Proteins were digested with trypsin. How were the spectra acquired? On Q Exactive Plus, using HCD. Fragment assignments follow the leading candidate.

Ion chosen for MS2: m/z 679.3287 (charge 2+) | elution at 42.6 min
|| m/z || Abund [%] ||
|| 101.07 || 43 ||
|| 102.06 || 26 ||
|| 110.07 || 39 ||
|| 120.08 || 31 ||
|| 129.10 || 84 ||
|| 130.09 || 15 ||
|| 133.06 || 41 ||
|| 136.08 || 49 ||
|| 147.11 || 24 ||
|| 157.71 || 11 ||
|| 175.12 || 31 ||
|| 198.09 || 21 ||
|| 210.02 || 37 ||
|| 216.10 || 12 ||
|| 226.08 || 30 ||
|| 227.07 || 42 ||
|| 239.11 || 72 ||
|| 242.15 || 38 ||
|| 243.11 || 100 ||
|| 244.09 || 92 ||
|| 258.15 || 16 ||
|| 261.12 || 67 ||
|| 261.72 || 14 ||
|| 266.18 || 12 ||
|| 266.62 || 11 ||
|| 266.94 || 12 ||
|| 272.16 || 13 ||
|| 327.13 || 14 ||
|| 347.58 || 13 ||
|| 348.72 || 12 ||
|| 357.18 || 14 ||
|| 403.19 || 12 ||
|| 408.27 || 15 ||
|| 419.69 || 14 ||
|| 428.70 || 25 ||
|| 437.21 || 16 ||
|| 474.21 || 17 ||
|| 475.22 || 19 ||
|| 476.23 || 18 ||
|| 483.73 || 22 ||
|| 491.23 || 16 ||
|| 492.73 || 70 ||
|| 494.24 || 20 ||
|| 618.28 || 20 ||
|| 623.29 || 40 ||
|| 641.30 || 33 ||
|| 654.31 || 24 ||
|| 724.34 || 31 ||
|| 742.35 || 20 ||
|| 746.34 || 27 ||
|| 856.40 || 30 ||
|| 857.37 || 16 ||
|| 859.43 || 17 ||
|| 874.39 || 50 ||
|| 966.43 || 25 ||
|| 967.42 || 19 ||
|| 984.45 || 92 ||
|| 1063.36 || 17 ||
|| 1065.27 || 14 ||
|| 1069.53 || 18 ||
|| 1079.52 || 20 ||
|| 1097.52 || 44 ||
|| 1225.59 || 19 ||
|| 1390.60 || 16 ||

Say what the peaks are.
133.06 y1, 261.12 y2, 239.11 b2, 494.24 b5, 641.30 b6, 742.35 b7, 856.40 b8, 428.70 b8(2+), 984.45 b9, 492.73 b9(2+), 1097.52 b10, 1225.59 b11, 243.11 y2-H2O, 244.09 y2-NH3, 357.18 y3-NH3, 476.23 b5-H2O, 623.29 b6-H2O, 724.34 b7-H2O, 419.69 b8-H2O(2+), 966.43 b9-H2O, 967.42 b9-NH3, 483.73 b9-H2O(2+), 1079.52 b10-H2O, 198.09 internal TN-H2O, 216.10 internal TN, 242.15 internal QL, 403.19 internal PGTF, 101.07 imm. Q, 110.07 imm. H, 120.08 imm. F

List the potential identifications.
HTPGTFTNQLQN (near certain)

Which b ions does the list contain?
b2, b5, b6, b7, b8, b9, b10 and b11.

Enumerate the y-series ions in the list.
y1 and y2.

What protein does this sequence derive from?
Small ribosomal subunit protein uS2 (AXG93_4751s1100, A0A176VH07), residues 98 to 109.

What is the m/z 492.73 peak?
Assignment for m/z 492.73: b9(2+), i.e. the first 9 residues (HTPGTFTNQ), charge 2+.